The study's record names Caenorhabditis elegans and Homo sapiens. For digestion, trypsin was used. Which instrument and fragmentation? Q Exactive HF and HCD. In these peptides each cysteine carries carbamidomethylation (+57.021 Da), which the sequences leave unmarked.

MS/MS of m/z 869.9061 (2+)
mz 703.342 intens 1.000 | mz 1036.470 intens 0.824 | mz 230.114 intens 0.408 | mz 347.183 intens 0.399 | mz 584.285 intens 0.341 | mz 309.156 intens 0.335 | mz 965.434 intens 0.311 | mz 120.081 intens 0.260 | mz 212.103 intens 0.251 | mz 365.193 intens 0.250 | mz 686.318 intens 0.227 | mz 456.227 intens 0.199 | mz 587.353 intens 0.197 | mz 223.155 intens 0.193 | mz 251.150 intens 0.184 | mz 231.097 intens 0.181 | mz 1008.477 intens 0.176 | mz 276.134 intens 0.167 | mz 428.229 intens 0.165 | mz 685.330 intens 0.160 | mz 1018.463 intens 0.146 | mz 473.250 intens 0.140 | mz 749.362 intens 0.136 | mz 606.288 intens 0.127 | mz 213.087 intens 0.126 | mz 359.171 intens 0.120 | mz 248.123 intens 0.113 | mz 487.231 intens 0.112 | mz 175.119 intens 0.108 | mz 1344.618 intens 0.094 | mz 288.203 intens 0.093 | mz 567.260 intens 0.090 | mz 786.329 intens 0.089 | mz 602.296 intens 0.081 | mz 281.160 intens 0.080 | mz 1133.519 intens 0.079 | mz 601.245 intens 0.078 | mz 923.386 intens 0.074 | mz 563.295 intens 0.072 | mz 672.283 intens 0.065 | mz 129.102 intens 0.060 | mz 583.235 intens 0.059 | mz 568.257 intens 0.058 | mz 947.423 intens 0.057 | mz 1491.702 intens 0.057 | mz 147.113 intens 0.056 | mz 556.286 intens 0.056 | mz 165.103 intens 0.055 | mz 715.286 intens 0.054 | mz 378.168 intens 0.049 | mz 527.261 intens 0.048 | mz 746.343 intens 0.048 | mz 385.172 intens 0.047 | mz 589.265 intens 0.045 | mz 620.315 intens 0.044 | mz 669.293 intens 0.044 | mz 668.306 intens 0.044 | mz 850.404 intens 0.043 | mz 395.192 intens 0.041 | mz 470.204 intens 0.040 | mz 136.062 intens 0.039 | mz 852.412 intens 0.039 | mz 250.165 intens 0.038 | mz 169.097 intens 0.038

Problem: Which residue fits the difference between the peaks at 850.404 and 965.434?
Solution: A difference of 115.030 is observed; it matches aspartate (D), residue mass 115.027.

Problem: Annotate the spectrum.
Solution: 703.342 y6; 1036.470 b10; 230.114 y2-H2O; 347.183 b3-H2O; 584.285 int PPNFQ; 309.156 int PPN; 965.434 b9; 120.081 imm(F); 212.103 int NP; 365.193 b3; 686.318 y6-NH3; 456.227 int PPNF; 223.155 a2; 251.150 b2; 231.097 y2-NH3; 1008.477 a10; 276.134 int FQ; 685.330 y6-H2O; 1018.463 b10-H2O; 749.362 b7; 606.288 y5; 359.171 int PNF; 248.123 y2; 487.231 int PNFQ; 1344.618 b13; 567.260 b11(2+); 1133.519 b11; 601.245 int PTGETD; 563.295 b5; 947.423 b9-H2O; 378.168 y3-NH3; 746.343 b14(2+); 385.172 int PTGE; 589.265 y5-NH3; 620.315 b6; 850.404 b8; 395.192 y3; 169.097 int AP

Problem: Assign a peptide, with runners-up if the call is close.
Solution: HINPTGETDAPPNFQT - 99%